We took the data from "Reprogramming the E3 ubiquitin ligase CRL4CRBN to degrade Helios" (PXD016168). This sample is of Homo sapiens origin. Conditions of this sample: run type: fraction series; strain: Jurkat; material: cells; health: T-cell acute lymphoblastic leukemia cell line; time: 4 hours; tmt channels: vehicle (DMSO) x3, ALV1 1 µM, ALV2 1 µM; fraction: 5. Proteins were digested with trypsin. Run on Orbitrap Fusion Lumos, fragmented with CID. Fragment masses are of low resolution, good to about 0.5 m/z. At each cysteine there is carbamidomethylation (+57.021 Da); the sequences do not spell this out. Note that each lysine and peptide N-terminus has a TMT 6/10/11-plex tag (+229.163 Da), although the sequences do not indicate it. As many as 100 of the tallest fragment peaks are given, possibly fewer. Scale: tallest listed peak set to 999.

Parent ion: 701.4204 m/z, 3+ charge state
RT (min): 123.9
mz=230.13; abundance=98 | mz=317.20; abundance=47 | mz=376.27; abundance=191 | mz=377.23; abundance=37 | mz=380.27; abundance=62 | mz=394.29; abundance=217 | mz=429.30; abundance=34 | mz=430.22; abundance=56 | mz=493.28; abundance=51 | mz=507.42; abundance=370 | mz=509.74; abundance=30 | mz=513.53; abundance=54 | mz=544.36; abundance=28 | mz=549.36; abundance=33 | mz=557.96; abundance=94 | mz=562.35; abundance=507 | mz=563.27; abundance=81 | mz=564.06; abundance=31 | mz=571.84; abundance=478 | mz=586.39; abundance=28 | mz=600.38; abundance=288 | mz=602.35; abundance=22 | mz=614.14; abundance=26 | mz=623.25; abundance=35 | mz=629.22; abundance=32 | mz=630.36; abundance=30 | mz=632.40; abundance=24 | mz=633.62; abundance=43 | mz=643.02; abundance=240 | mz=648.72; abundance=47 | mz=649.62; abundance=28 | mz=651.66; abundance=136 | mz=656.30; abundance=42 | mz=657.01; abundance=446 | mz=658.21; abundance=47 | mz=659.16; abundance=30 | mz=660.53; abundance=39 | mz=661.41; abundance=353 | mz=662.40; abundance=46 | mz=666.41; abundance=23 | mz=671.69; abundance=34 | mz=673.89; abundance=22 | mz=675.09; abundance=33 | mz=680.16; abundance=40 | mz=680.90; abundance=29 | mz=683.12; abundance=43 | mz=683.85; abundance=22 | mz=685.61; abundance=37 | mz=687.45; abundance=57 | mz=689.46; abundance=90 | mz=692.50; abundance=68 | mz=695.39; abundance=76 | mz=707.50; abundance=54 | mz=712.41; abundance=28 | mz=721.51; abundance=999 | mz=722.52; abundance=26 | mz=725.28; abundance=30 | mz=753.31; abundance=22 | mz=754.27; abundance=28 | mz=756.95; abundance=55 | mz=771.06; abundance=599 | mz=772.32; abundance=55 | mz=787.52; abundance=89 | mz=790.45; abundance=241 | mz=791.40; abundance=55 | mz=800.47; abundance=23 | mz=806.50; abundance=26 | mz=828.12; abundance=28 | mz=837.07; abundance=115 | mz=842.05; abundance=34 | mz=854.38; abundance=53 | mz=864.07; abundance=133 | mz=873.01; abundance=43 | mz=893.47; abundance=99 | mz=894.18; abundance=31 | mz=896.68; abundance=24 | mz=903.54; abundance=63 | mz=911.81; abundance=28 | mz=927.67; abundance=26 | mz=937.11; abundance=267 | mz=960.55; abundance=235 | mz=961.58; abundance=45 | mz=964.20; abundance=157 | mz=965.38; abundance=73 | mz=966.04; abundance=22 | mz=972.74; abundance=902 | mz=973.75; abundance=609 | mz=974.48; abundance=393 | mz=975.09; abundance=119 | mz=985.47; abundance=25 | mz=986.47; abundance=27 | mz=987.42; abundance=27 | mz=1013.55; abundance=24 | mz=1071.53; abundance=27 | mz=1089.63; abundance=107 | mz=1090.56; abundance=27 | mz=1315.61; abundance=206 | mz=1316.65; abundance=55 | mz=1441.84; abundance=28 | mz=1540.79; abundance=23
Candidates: {"ENQQLIKEVDAK": "fairly high, 95%"}
Calculated monoisotopic mass: 2101.2352 Da; Precursor error: +2.0 ppm; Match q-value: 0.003; Source protein: Transforming acidic coiled-coil-containing protein 3 (TACC3, Q9Y6A5); Protein's organism: Homo sapiens
Fragment assignments:
mz,ion
376.27,y1
377.23,y1 M+1
429.30,y2-H2O
562.35,y3
563.27,y3 M+1
657.01,b7++
661.41,y4
662.40,y4 M+1
687.45,y8++
721.51,b8++
771.06,b9++
790.45,y5
791.40,y5 M+1
864.07,b11++
1441.84,b8
1540.79,b9